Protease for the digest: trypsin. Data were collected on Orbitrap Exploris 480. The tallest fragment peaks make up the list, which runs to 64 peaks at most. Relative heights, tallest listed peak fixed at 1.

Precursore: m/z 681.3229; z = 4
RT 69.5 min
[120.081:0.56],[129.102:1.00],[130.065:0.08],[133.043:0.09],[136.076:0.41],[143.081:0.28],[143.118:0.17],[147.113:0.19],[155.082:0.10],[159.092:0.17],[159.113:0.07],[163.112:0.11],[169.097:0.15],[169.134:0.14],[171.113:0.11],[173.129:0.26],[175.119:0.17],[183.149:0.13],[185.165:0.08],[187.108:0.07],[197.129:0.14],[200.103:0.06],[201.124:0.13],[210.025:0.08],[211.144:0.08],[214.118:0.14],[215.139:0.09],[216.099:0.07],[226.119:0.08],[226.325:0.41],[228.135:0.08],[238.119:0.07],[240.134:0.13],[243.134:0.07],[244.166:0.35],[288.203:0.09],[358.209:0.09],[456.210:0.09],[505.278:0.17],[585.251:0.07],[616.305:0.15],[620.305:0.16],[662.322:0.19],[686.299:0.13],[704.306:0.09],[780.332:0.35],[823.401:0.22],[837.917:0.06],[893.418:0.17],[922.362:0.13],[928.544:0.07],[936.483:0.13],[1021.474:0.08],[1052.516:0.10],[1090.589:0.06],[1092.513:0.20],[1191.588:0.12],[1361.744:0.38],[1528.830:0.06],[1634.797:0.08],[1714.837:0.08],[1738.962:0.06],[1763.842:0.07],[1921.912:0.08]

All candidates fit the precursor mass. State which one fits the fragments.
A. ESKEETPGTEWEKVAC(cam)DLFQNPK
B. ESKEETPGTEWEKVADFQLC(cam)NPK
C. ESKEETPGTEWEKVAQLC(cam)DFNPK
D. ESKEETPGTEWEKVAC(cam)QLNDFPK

The answer is C. Matched b and y fragment ions: 10 for A, 10 for B, 14 for C and 10 for D.

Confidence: 0.99
Peak assignments: 120.081 [imm. F], 129.102 [y1-H2O+], 133.043 [imm. C(cam)], 147.113 [y1+], 159.092 [imm. W], 244.166 [y2+], 358.209 [y3+], 456.210 [b4-H2O+], 505.278 [y4+], 585.251 [b5-H2O+], 620.305 [y5+], 686.299 [b6-H2O+], 704.306 [b6+], 780.332 [y6+], 893.418 [y7+], 1021.474 [y8+], 1092.513 [y9+], 1191.588 [y10+], 1634.797 [y13+], 1763.842 [y14+], 1921.912 [y16+]